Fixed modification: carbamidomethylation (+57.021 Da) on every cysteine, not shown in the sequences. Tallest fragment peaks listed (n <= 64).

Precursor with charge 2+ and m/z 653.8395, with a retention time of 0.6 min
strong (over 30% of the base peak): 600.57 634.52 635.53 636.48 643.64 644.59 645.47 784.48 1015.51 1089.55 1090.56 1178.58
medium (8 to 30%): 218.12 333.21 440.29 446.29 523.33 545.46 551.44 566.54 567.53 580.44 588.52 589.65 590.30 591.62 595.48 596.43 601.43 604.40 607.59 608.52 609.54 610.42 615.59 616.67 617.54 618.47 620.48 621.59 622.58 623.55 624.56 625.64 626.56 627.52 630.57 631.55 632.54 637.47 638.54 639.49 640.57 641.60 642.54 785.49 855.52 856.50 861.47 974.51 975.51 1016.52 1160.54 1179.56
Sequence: KYCAPQIIDAK 0.99
Mods: only the fixed ones
Calculated monoisotopic mass: 1305.6751 Da
Precursor mass error: -8.2 ppm
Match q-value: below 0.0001
Annotated peaks: {"y2": 218.12, "y3": 333.21, "y4": 446.29, "b4": 523.33, "y7": 784.48, "y7 isotope": 785.49, "y8": 855.52, "y8 isotope": 856.50, "b7": 861.47, "b8": 974.51, "b8 isotope": 975.51, "y9": 1015.51, "y9 isotope": 1016.52, "b9": 1089.55, "b9 isotope": 1090.56, "b10": 1160.54, "y10": 1178.58, "y10 isotope": 1179.56}

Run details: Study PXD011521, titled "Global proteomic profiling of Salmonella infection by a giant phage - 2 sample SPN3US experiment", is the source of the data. The peptides result from digestion with trypsin. Spectra were acquired on LTQ Orbitrap Velos. Fragment m/z values are accurate only to about 0.5.